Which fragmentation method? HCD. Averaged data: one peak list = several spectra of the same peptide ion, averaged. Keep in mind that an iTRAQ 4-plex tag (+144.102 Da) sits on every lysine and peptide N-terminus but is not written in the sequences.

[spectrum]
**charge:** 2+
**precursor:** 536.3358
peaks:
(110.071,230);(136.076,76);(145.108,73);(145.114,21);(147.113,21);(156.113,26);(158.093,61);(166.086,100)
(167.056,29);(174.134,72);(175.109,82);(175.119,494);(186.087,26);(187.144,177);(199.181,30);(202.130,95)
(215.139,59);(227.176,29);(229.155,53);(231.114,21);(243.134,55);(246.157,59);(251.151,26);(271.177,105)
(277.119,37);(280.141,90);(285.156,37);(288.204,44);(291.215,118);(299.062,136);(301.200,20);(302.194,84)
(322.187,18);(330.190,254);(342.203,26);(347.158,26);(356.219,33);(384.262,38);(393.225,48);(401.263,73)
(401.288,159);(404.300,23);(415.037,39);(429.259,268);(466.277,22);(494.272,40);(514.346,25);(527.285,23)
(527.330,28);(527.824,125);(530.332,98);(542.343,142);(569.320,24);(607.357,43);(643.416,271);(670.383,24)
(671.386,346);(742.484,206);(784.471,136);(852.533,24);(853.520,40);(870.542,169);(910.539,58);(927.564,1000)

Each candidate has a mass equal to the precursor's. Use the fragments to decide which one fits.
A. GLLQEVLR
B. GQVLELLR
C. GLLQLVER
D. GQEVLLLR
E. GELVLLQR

B

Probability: 0.99
Marked peaks: [(175.119, "y1+"), (671.386, "b5+"), (643.416, "y5+"), (429.259, "b3+"), (330.190, "b2+"), (742.484, "y6+"), (870.542, "y7+"), (401.288, "y3+"), (542.343, "b4+"), (784.471, "b6+"), (527.824, "p-NH3++"), (271.177, "y2-NH3+"), (530.332, "y4+"), (202.130, "b1+"), (302.194, "a2+"), (401.263, "a3+"), (145.108, "intact tag"), (174.134, "a1+"), (158.093, "y1-NH3+"), (215.139, "int(LE-CO)"), (243.134, "int(LE)"), (288.204, "y2+"), (853.520, "y7-NH3+"), (384.262, "y3-NH3+"), (356.219, "int(LEL)"), (199.181, "int(LL-CO)"), (227.176, "int(LL)"), (527.330, "p-H2O++"), (342.203, "int(VLE)"), (514.346, "a4+"), (852.533, "y7-H2O+")]